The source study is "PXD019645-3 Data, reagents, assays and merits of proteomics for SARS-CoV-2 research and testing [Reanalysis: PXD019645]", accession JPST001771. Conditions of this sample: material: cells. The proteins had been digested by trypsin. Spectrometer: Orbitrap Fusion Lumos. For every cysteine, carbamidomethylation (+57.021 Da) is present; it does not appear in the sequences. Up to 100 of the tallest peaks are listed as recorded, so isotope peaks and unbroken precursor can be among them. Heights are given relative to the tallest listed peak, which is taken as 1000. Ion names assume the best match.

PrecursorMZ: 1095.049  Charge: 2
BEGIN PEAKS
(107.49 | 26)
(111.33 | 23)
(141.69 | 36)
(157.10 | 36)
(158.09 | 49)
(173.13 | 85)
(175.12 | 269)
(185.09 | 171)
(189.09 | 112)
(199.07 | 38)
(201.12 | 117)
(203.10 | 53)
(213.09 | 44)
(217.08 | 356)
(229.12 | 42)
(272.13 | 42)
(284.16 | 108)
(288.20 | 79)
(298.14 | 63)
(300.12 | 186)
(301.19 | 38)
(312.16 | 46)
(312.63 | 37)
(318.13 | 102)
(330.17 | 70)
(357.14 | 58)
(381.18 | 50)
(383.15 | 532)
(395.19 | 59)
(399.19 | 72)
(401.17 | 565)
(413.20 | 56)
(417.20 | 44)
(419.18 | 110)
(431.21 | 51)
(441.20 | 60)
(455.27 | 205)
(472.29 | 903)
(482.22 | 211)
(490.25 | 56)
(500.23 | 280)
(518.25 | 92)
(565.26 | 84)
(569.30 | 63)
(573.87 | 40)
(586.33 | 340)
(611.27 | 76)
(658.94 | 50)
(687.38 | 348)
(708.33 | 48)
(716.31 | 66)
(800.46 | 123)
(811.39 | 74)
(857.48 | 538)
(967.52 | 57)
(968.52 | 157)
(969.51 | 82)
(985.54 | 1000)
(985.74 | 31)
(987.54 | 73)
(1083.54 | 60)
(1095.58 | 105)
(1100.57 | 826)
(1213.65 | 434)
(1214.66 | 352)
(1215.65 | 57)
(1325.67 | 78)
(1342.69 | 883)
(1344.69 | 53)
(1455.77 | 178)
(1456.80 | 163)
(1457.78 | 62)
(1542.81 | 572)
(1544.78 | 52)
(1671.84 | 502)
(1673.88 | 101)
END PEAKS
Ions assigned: 157.10 (int. PS-CO) | 158.09 (y1-NH3+) | 173.13 (int. TV-CO) | 175.12 (y1+) | 185.09 (int. PS) | 189.09 (a2+) | 199.07 (b2-H2O+) | 201.12 (int. TV) | 203.10 (int. TT) | 217.08 (b2+) | 229.12 (int. VE) | 288.20 (y2+) | 300.12 (b3-H2O+) | 312.16 (int. TVE-H2O) | 318.13 (b3+) | 330.17 (int. TVE) | 401.17 (b4-H2O+) | 417.20 (int. TVES) | 419.18 (b4+) | 431.21 (int. ETTV) | 455.27 (y4-NH3+) | 472.29 (y4+) | 500.23 (b5-H2O+) | 518.25 (b5+) | 569.30 (y5-NH3+) | 586.33 (y5+) | 687.38 (y6+) | 716.31 (b7-H2O+) | 800.46 (y7+) | 857.48 (y8+) | 967.52 (y9-H2O+) | 968.52 (y9-NH3+) | 985.54 (y9+) | 1083.54 (y10-NH3+) | 1100.57 (y10+) | 1213.65 (y11+) | 1325.67 (y12-NH3+) | 1342.69 (y12+) | 1455.77 (y13+) | 1542.81 (y14+) | 1671.84 (y15+)
Top hit: SETTVESLELDQGLTNPSLR
P(correct): 99%
PTMs: none
Elemental formula: C91H153N25O37
Calculated monoisotopic mass: 2188.0859 Da
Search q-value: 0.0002
Neutral mass: 2188.083 Da
Stretches of unproven order: S1-E2, P17-S18